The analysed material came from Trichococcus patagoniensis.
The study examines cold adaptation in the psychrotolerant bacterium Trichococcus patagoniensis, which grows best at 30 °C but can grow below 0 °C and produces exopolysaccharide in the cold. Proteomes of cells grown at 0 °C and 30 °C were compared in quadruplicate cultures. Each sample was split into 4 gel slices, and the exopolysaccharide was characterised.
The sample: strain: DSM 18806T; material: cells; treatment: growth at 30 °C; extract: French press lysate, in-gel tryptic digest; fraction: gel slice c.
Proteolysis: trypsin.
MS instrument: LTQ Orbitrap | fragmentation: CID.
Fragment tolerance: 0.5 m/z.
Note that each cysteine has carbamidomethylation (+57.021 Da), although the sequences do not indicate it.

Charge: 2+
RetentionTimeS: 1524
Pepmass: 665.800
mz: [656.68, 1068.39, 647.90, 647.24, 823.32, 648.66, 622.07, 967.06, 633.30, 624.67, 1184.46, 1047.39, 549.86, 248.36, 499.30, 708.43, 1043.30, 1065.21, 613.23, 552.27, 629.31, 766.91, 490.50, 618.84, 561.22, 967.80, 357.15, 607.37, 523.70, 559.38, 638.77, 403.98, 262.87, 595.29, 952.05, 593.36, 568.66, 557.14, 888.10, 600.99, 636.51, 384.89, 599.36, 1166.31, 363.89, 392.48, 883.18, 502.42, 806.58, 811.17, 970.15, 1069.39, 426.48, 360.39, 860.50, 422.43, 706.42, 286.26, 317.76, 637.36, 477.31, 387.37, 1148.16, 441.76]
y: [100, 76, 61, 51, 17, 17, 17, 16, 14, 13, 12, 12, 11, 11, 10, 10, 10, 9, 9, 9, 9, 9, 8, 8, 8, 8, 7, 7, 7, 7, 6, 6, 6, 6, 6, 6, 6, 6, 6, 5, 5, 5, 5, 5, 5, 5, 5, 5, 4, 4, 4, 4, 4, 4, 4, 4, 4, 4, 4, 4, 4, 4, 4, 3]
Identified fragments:
y2 +TK	248.36
y4 +EI	490.50
y5 +A	561.22
y6 +F	708.43
y10	1068.39
b11	1184.46
y7 or b8-H2O	823.32
prec-H2O++	656.68
y10 iso1	1069.39
Putative peptide: N[Deamidated]M[Oxidation]TGSDFAEITK
Conf.: 99%
Formula: C55H87N13O23S
Monoisotopic mass: 1329.5758 Da
Matched intensity: 34%
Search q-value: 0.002
Species: Trichococcus patagoniensis
Observed mass: 1329.585 Da